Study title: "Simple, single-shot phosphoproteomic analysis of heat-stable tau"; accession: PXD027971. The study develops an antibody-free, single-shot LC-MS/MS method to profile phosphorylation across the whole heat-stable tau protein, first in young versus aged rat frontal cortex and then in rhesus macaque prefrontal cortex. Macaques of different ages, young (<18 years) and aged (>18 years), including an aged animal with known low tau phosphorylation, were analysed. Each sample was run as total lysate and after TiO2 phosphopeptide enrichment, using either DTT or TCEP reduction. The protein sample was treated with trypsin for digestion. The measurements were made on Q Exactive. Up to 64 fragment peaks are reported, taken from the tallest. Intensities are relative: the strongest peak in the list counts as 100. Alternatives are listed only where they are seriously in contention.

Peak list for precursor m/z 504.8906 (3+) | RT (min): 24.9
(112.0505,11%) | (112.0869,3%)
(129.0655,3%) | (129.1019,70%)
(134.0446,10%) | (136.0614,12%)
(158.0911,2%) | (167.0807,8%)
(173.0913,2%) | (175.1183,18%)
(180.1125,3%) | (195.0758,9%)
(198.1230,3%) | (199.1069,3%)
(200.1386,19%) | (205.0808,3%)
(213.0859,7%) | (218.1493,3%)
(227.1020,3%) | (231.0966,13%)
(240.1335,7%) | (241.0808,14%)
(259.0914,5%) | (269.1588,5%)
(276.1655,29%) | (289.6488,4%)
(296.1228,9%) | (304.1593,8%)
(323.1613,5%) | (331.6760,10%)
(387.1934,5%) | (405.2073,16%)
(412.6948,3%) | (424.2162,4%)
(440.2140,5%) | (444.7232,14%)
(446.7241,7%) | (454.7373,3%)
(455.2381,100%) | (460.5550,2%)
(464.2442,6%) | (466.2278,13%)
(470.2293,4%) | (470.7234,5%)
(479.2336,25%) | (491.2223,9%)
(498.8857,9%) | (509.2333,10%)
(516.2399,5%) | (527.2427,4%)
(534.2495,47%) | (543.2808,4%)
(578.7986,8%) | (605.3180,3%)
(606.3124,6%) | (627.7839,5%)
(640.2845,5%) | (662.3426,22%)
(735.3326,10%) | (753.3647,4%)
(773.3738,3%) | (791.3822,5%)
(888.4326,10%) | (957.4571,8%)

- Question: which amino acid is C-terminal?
  R = arginine.

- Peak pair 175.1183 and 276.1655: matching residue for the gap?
  For a gap of 101.0472, the match is threonine (T), with residue mass 101.0477.

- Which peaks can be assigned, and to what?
  y1 175.1183; y2 276.1655; y3 405.2073; y4 534.2495; y5 662.3426; y5(2+) 331.6760; y6 791.3822; y7 888.4326; y7(2+) 444.7232; y10(2+) 627.7839; b2 259.0914; y1-NH3 158.0911; y3-H2O 387.1934; y4-H2O 516.2399; y5-NH3(2+) 323.1613; y6-H2O 773.3738; y8-H3PO4 957.4571; y8-H3PO4(2+) 479.2336; y9-H3PO4(2+) 543.2808; y10-H3PO4(2+) 578.7986; b2-H2O 241.0808; b4-H2O 440.2140; b5-H3PO4 527.2427; a2 231.0966; prec-H2O(3+) 498.8857; PE-CO internal 199.1069; AK internal 200.1386; PE internal 227.1020; immonium R-NH3 112.0869

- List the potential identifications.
  EEAKS[Phospho]PEKEETR
Confidence in the match: 0.99

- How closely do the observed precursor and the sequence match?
  Referenced to the computed m/z of 504.8908, the error is -0.3 ppm.